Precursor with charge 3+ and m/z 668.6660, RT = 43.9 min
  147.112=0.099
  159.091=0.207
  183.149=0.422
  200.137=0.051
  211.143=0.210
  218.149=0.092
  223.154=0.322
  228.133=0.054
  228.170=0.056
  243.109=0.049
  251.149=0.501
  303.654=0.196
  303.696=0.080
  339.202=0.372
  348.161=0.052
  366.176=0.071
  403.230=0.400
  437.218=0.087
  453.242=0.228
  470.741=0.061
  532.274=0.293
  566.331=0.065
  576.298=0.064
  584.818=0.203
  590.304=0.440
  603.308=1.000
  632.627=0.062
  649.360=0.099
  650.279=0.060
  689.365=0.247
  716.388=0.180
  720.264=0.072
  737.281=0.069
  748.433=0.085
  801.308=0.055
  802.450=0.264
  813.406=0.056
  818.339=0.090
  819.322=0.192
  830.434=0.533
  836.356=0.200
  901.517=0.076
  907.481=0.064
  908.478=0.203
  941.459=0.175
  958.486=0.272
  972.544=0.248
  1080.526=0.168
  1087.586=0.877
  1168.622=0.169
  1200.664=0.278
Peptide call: WNDGTYVPLQNIAEGQAK [confident]
Modified residues: none
Precursor mass error: +0.7 ppm
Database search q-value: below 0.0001
Observed mass: 2002.976 Da
Fragment ions: y(1)+ = 147.112; imm W = 159.091; int(PL-CO) = 183.149; y(2)-H2O+ = 200.137; int(PL) = 211.143; y(2)+ = 218.149; int(NI) = 228.133; int(QN) = 243.109; int(PLQ) = 339.202; y(4)+ = 403.230; int(PLQN) = 453.242; y(9)-H2O++ = 470.741; y(5)+ = 532.274; int(PLQNI) = 566.331; y(11)-NH3++ = 576.298; y(11)++ = 584.818; y(6)+ = 603.308; y(7)+ = 716.388; b(6)-NH3+ = 720.264; b(6)+ = 737.281; y(8)-NH3+ = 813.406; b(7)-H2O+ = 818.339; b(7)-NH3+ = 819.322; y(8)+ = 830.434; b(7)+ = 836.356; y(9)-NH3+ = 941.459; y(9)+ = 958.486; y(11)+ = 1168.622

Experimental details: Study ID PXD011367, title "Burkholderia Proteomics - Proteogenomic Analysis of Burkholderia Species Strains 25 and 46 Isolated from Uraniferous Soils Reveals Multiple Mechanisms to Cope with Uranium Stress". Sample from Burkholderia sp. H5.7(2011). Recorded for this sample: strain: SRS-46; genome: SAMN08567954; material: cells; treatment: untreated (no uranium); dose: 0 µM uranium; time: 1 day; medium: 4 M medium with 0.04% yeast extract. enzyme=trypsin. Measured on Q Exactive.